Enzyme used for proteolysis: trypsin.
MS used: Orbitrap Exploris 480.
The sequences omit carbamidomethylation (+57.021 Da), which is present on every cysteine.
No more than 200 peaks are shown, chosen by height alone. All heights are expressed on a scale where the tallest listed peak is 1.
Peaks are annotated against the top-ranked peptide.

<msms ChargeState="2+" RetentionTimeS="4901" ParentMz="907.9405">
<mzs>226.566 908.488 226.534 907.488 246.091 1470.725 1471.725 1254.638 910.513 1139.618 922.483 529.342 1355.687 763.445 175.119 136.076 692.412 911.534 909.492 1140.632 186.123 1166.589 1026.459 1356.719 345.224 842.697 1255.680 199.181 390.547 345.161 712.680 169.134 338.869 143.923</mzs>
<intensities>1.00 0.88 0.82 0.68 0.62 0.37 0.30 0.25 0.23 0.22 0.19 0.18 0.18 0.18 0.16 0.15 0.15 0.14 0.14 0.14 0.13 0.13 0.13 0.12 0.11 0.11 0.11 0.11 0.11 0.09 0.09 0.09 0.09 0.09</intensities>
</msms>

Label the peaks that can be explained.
[(175.119, "y1 +R"), (345.224, "y3 +GI"), (529.342, "y5 +LA"), (692.412, "y6 +Y"), (763.445, "y7 +A"), (910.513, "y8 +F"), (1139.618, "y10 +TQ"), (1254.638, "y11 +D"), (1355.687, "y12 +T"), (1470.725, "y13 +D"), (246.091, "b2 +MN"), (345.161, "b3 +V"), (136.076, "Y immonium"), (1471.725, "y13 M+1")]

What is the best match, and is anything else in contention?
MNVDTDTQFAYLAGIR
Confidence in the match: 99%

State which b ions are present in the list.
b2 and b3.